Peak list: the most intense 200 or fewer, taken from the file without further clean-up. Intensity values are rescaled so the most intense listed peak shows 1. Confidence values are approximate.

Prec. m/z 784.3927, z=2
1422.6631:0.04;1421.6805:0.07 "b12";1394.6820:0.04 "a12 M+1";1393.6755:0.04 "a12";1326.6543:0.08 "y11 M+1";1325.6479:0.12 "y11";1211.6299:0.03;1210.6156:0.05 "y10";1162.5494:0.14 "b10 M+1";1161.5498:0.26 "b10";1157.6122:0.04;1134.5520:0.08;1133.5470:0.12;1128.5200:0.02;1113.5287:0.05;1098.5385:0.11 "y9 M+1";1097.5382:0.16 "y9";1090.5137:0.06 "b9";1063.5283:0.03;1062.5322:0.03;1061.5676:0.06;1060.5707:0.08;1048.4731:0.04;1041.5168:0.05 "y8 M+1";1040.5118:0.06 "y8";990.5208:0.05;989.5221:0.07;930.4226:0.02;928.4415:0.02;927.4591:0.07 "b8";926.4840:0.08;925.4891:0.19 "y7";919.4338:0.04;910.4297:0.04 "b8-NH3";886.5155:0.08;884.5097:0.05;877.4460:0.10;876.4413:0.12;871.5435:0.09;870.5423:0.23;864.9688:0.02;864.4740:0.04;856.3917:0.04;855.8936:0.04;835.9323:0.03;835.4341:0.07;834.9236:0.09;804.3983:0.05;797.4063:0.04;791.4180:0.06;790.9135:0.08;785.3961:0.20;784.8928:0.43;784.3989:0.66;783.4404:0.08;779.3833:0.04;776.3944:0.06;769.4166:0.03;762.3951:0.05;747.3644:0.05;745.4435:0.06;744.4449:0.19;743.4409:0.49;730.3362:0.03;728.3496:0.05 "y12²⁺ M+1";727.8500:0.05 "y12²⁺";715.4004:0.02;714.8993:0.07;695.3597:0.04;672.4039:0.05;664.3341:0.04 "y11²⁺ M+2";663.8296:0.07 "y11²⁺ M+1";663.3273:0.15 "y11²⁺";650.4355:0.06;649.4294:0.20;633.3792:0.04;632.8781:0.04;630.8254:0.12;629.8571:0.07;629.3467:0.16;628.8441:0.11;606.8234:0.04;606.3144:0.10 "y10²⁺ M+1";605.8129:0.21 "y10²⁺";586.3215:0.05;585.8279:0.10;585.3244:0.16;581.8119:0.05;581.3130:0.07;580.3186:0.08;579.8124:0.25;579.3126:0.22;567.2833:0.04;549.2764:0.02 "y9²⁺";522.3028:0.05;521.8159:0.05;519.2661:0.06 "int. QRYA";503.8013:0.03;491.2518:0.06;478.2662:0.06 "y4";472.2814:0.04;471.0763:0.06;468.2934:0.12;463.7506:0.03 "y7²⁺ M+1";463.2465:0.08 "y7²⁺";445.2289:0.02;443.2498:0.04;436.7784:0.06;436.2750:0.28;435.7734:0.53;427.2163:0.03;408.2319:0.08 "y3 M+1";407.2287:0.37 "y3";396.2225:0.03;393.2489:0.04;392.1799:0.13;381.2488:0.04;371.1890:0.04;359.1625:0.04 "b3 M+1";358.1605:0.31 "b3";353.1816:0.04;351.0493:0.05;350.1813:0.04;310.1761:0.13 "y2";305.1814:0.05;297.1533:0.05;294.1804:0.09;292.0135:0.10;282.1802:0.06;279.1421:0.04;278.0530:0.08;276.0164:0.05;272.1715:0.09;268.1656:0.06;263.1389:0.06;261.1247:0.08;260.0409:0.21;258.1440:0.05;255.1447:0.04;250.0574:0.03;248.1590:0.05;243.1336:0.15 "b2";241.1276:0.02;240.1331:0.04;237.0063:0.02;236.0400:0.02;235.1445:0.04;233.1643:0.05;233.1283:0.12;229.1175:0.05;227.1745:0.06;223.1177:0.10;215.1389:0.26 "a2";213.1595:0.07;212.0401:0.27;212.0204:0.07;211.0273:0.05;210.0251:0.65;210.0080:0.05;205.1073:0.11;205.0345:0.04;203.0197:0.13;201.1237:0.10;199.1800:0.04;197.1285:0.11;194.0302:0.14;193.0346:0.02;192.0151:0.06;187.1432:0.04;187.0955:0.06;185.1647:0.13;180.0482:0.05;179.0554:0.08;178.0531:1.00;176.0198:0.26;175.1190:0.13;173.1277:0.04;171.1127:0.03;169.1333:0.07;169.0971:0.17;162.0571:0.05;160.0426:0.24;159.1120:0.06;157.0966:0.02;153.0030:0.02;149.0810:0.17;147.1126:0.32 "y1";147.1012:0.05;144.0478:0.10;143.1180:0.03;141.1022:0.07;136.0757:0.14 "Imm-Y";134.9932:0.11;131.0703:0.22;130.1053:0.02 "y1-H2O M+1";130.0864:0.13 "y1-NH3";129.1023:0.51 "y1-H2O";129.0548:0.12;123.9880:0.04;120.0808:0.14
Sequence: LEDLGDQRYAPYK (prob. 0.99)
Elemental formula: C70H106N18O23
Calculated monoisotopic mass: 1566.7678 Da
Share of listed intensity explained: 24%
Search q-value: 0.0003
From protein: Inositol 1,4,5-trisphosphate-gated calcium channel ITPR2 (Itpr2, Q9Z329)
Residues: 538-550
Neutral mass: 1566.771 Da
Stretches of unproven order: Q7-R8

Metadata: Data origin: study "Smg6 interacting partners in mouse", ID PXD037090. The sample derives from Mus musculus. Adult mouse testis lysate in nondenaturing buffer; IP with anti-SMG6, anti-SMG7 or rabbit IgG on Dynabeads Protein G; washed; nanoLC (C18, 30 min gradient) Orbitrap MS with HCD data-dependent acquisition. Experimental condition: material: testis lysate; treatment: immunoprecipitation with anti-SMG7. Cleavage enzyme: trypsin. Fragmentation was carried out by HCD, with LTQ Orbitrap Elite as the instrument.